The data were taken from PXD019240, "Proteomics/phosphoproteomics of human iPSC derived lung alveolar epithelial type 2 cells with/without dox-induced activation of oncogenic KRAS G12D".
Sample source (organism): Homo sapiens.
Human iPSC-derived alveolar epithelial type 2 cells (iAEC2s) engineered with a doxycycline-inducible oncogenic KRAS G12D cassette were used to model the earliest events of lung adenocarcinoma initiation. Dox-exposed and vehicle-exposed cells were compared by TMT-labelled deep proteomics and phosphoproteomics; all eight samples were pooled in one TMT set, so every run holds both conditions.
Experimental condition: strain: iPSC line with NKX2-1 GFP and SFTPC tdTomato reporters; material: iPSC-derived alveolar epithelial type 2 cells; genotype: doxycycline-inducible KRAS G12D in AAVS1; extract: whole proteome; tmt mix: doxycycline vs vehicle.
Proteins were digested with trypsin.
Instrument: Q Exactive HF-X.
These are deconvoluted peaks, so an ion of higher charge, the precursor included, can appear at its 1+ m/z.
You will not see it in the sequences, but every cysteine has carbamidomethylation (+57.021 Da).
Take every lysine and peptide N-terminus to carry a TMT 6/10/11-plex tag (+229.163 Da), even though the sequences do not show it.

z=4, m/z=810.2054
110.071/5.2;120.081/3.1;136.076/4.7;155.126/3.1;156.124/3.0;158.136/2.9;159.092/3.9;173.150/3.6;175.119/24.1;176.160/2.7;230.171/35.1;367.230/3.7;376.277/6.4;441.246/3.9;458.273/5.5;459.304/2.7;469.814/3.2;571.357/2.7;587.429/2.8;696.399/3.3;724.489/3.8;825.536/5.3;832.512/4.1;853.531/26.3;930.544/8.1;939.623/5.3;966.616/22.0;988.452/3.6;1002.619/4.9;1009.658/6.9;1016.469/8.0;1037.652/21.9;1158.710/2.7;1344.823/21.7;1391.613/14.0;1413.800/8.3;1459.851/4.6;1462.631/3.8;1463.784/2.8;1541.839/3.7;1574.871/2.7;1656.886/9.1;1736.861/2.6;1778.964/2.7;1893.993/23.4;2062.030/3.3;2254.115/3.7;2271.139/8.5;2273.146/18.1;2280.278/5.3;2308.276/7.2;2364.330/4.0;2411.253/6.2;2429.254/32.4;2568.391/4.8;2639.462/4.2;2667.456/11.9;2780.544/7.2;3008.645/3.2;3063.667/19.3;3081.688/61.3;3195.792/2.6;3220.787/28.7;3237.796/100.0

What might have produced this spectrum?
KMNLGVGAYRDDN[Deamidated]GKPYVLPSVR
Match confidence: confident

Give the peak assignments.
* 175.119 = y1
* 458.273 = y4
* 571.357 = y5
* 930.544 = y8
* 1344.823 = y10
* 1459.851 = y11
* 1574.871 = y12
* 587.429 = b1
* 832.512 = b3
* 1002.619 = b5
* 1158.710 = b7
* 1778.964 = b12
* 1893.993 = b13
* 2308.276 = b15
* 2568.391 = b17
* 2667.456 = b18
* 2780.544 = b19
* 441.246 = y4-NH3
* 2280.278 = a15
* 2639.462 = a18
* 3237.796 = p
* 136.076 = Imm-Y
* 230.171 = intact tag

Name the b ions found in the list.
b1, b3, b5, b7, b12, b13, b15, b17, b18 and b19.

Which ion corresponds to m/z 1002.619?
The ion observed at m/z 1002.619 is b5. It represents the first 5 residues (KMNLG), charge 1+.

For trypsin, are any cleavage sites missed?
2 left uncut: after K1 and R10.

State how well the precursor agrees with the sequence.
Theoretical m/z 810.2060; mass error -0.7 ppm.